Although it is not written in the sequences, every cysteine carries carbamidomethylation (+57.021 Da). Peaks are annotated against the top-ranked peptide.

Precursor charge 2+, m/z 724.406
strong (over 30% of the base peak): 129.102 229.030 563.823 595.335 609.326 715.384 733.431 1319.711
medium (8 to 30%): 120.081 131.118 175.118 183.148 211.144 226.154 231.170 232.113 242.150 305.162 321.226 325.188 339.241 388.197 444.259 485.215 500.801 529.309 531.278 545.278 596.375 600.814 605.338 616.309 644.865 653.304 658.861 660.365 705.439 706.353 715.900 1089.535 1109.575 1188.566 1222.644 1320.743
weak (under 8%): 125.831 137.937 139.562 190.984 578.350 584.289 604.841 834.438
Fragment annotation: 231.17 (y2), 715.38 (y7), 1109.58 (y11), 1222.64 (y12), 1319.71 (y13), 660.37 (y13(2+)), 226.15 (b2), 339.24 (b3), 596.38 (b6), 733.43 (b7), 444.26 (b9(2+)), 500.80 (b10(2+)), 529.31 (b11(2+)), 609.33 (b12(2+)), 658.86 (b13(2+)), 321.23 (b3-H2O), 600.81 (b12-NH3(2+)), 705.44 (a7), 715.90 (precursor-NH3(2+)), 183.15 (PI-CO internal), 211.14 (PI internal), 325.19 (PGLG internal), 485.22 (PGLGC internal), 584.29 (PGLGCV internal), 605.34 (PIGSLH internal)
What it could be:
#1 KPIGSLHPGLGCVL - confident, 99%
Modifications: only the fixed ones; Intensity explained: 57%; Bond coverage: 10 of 13; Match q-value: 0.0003; Organism: Homo sapiens; Measured neutral mass: 1446.797 Da; Specificity: one end was not made by the enzyme; Residues the ladder does not order: G4-L6, P8-G9

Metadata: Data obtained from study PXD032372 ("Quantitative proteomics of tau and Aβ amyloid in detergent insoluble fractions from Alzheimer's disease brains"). The sample was obtained from Homo sapiens. The sample: material: frontal cortex; clinical group: Alzheimer's disease. Digestion enzyme: trypsin. The mass spectrometer used was Orbitrap Eclipse, with HCD as the fragmentation method.